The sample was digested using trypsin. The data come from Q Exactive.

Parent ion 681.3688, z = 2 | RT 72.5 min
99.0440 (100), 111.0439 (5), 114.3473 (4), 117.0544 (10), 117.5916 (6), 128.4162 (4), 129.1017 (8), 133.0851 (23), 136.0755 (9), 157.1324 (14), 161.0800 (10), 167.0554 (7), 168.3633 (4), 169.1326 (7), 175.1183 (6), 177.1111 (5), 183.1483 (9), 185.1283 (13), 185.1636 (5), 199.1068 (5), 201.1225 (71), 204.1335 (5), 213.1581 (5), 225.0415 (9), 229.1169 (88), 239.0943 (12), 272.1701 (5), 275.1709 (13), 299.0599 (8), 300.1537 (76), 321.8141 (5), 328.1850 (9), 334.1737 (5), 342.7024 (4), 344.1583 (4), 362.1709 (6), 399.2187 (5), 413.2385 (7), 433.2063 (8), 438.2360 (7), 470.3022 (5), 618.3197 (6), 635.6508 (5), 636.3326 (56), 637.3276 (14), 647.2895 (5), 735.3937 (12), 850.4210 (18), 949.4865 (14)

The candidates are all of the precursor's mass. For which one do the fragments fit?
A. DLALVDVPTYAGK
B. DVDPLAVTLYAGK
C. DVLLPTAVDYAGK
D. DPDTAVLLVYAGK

(A)
In terms of matched b and y ions, the counts are 10 for A, 3 for B, 4 for C and 3 for D.

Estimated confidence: near certain, 99%
Peak labels: 204.1335 y2, 275.1709 y3, 438.2360 y4, 636.3326 y6, 735.3937 y7, 850.4210 y8, 949.4865 y9, 229.1169 b2, 300.1537 b3, 413.2385 b4, 129.1017 y1-18, 618.3197 y6-18, 201.1225 a2, 157.1324 int(LA-28), 185.1283 int(LA), 185.1636 int(LV-28), 199.1068 int(PT), 213.1581 int(LV), 328.1850 int(LVD), 344.1583 int(PTY-18), 362.1709 int(PTY), 399.2187 int(ALVD), 433.2063 int(PTYA), 136.0755 Imm-Y